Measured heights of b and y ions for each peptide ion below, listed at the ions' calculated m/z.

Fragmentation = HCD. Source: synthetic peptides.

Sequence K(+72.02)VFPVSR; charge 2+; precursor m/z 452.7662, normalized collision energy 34
605.341   999 y5+
458.272   587 y4+
175.119   257 y1+
704.409   230 y6+
300.192   146 b2+
229.640   60 y4++
447.260   52 b3+
262.151   42 y2+
361.219   39 y3+
303.174   19 y5++

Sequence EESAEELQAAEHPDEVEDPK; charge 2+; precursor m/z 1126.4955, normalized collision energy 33
244.166   999 y2+
928.426   259 y8+
259.092   204 b2+
1336.602   93 y12+
147.113   81 y1+
546.204   80 b5+

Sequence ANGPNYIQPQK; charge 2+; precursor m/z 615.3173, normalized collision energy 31
372.224   999 y3+
500.283   385 y4+
613.367   310 y5+
147.113   259 y1+
776.430   239 y6+
186.087   201 b2+
494.267   187 y8++
243.109   166 b3+
890.473   102 y7+
275.171   98 y2+
987.526   58 y8+
1044.547   50 y9+
579.799   39 y10++
522.777   27 y9++
617.268   13 b6+
730.352   11 b7+
858.410   10 b8+
955.463   6 b9+
307.187   5 y5++
1158.590   4 y10+

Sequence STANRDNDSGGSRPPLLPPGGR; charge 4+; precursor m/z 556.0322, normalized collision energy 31
678.347   999 y20+++
242.137   631 y5++
674.378   448 y14++
630.862   335 y13++
483.267   273 y5+
386.215   268 y4+
602.352   262 y12++
654.668   260 y19+++
175.119   257 y1+
189.087   197 b2+
813.385   182 b16++
846.427   177 y17++
869.927   96 b17++
731.892   93 y15++
712.030   87 y21+++
616.654   84 y18+++
440.196   70 b13+++
874.365   68 b8+
903.541   63 y9+
663.996   57 b20+++
452.274   43 y9++
232.140   38 y2+
806.488   36 y8+
488.264   32 y15+++
580.287   27 b17+++
596.352   17 y6+
683.003   12 b21+++
193.611   10 y4++
526.278   6 y16+++
403.748   6 y8++
564.620   5 y17+++
788.913   4 y16++

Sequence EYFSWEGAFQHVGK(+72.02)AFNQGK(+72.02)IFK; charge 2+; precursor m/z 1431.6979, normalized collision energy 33
1381.747   999 y11+
294.181   978 y2+
664.403   720 y5+
407.265   629 y3+
293.113   589 b2+
1124.610   494 y9+
1480.816   489 y12+
906.504   453 y7+
1617.875   413 y13+
1053.573   397 y8+
147.113   319 y1+
1382.580   291 b11+
607.381   290 y4+
792.461   242 y6+
440.182   230 b3+
1324.726   189 y10+
527.214   174 b4+
1481.648   157 b12+
1738.786   156 b14+
1285.645   141 y21++
1011.034   137 y17++
1893.002   111 y15+

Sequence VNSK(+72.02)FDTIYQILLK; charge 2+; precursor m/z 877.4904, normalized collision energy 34
1253.714   999 y10+
214.119   849 b2+
1106.646   765 y9+
777.487   659 y6+
373.281   549 y3+
260.197   445 y2+
486.365   421 y4+
301.151   387 b3+
147.113   368 y1+
991.619   366 y8+
614.424   264 y5+
890.571   226 y7+
1540.862   161 y12+
1453.830   121 y11+
501.267   101 b4+
864.410   88 b7+
977.494   78 b8+
1268.616   77 b10+
648.335   31 b5+
634.812   29 b10++

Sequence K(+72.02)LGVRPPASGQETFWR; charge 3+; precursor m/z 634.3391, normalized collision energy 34
794.405   999 y14++
850.947   374 y15++
175.119   164 y1+
1275.612   145 y11+
738.357   89 y5+
314.207   83 b2+
609.314   73 y4+
638.309   68 y11++
716.360   61 y12++
1010.469   44 y8+
866.416   43 y6+
626.398   42 b5+
371.229   36 b3+
765.894   35 y13++
362.229   35 b6++
923.437   33 y7+
1035.595   32 b10+
1178.559   32 y10+
361.198   26 y2+
891.541   25 b8+
1081.506   22 y9+
508.267   19 y3+
313.703   12 b5++

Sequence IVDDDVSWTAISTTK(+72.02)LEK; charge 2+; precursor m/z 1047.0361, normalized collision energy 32
1436.763   999 y12+
878.483   734 y7+
1163.652   681 y10+
1062.604   645 y9+
558.241   475 b5+
991.567   446 y8+
1349.731   375 y11+
213.160   337 b2+
328.187   211 b3+
389.239   191 y3+
147.113   182 y1+
744.341   132 b7+
589.356   127 y4+
443.214   124 b4+
276.155   123 y2+
657.309   122 b6+
791.451   121 y6+
690.403   121 y5+
675.369   87 y11++
1535.832   82 y13+
1650.859   76 y14+
1880.912   44 y16+
1765.885   41 y15+
1102.505   33 b10+
930.420   30 b8+
1504.717   11 b14+

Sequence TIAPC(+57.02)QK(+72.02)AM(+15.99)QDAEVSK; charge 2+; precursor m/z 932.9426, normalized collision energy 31
234.145   999 y2+
215.139   833 b2+
994.451   276 y9+
333.213   268 y3+
147.113   264 y1+
533.293   237 y5+
648.320   211 y6+
1194.567   205 y10+
543.260   196 b5+
286.176   195 b3+
923.414   135 y8+
776.378   130 y7+
1217.565   70 b10+
1482.656   48 y12+
1322.626   45 y11+
942.471   30 b8+
741.832   25 y12++

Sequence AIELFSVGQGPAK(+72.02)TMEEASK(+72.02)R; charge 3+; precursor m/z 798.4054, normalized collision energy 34
175.119   999 y1+
1023.478   697 y8+
185.128   556 b2+
791.389   503 y6+
314.171   479 b3+
922.430   426 y7+
533.304   420 y4+
1223.594   369 y9+
662.347   326 y5+
462.267   232 y3+
1448.705   154 y12+
375.235   123 y2+
945.504   111 b9+
1391.683   90 y11+
427.255   88 b4+

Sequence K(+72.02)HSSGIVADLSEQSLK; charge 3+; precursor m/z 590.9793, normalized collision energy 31
682.352   999 b6+
691.362   761 y6+
781.420   351 b7+
919.473   338 y8+
990.510   284 y9+
804.446   276 y7+
569.268   270 b5+
967.484   258 b9+
338.182   252 b2+
147.113   221 y1+
347.229   206 y3+
604.330   186 y5+
475.287   125 y4+
391.214   101 b7++
852.457   81 b8+
484.246   73 b9++
402.727   47 y7++
425.214   44 b3+
260.197   43 y2+
341.680   42 b6++
512.246   40 b4+
584.304   32 b11++
285.138   30 b5++
1089.579   30 y10+
426.732   26 b8++
346.185   17 y6++
630.346   13 y12++
1080.568   12 b10+
1296.643   11 b12+
756.370   10 b14++
540.788   6 b10++
717.378   4 y14++
812.912   2 b15++
648.825   2 b12++
712.854   1 b13++

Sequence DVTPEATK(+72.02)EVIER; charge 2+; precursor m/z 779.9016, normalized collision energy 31
622.330   999 y10++
1243.653   646 y10+
215.103   644 b2+
1017.557   430 y8+
175.119   370 y1+
946.520   275 y7+
645.357   264 y5+
316.150   263 b3+
672.854   173 y11++
516.314   160 y4+
417.246   135 y3+
304.162   124 y2+
1146.600   119 y9+
1344.701   98 y11+
845.473   92 y6+
423.240   48 y6++
1043.489   37 b9+
522.248   31 b9++
413.203   28 b4+
613.283   24 b6+
509.282   18 y8++
573.804   9 y9++

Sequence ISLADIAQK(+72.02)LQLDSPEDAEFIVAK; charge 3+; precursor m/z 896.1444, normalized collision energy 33
1118.573   999 y10+
500.271   600 b5+
1320.632   590 y12+
201.123   563 b2+
1205.605   561 y11+
559.790   525 y10++
218.150   472 y2+
892.477   449 y8+
1012.567   448 b9+
317.218   437 y3+
812.451   403 b8+
314.207   396 b3+
577.371   340 y5+
1433.716   315 y13+
1021.520   304 y9+
430.302   275 y4+
777.451   265 y7+
147.113   256 y1+
613.356   234 b6+
506.787   201 b9++
385.245   193 b4+
684.393   183 b7+
706.413   178 y6+
1125.651   96 b10+
741.414   96 b13++
1561.774   93 y14+
603.306   84 y11++
1253.710   82 b11+
1674.859   53 y15+
1366.794   16 b12+

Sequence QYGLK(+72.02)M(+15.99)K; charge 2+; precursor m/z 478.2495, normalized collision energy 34
494.264   999 y3+
664.370   794 y5+
294.148   599 y2+
147.113   317 y1+
607.348   143 y4+
827.433   106 y6+
332.689   87 y5++
304.178   84 y4++
414.220   70 y6++
349.151   56 b3+
292.129   43 b2+
809.386   34 b6+
462.235   32 b4+